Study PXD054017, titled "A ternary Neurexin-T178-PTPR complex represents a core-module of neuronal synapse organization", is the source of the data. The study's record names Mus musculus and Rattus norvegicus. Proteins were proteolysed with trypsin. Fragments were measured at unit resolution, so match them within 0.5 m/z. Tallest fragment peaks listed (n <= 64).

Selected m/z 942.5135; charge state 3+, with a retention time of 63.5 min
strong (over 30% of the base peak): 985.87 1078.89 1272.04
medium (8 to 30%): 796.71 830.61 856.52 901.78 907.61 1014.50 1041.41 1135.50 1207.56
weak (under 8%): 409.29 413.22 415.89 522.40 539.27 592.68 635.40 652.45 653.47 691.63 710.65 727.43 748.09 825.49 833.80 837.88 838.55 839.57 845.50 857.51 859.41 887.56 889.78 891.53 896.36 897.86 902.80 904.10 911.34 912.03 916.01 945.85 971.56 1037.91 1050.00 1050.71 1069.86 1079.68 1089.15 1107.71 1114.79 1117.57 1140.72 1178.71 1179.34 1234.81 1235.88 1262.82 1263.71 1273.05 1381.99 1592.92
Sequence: (+57.02)-LLEGSLGEPAPLPLPTPQQPPAGVPHR
Probability correct: 45%
Lower-ranked matches: LLE(+57.02)GSLGEPAPLPLPTPQQPPAGVPHR (25%); anything else (30%)
Assigned peaks (top candidate):
ion	m/z
y19++	985.87
y21++	1078.89
y25++	1272.04
y24++	1207.56
y15++	796.71
y17++	901.78
y22++	1135.50
y20-H2O++	1041.41
b8	856.52
y8	830.61
y13++	691.63
b6-H2O	652.45
b12	1234.81
y23++	1178.71
y13	1381.99
b8 13C	857.51
y8++	415.89
y3	409.29
b12 13C	1235.88
b3	413.22
b6-H2O 13C	653.47
b7	727.43
y14++	748.09
b8-H2O	838.55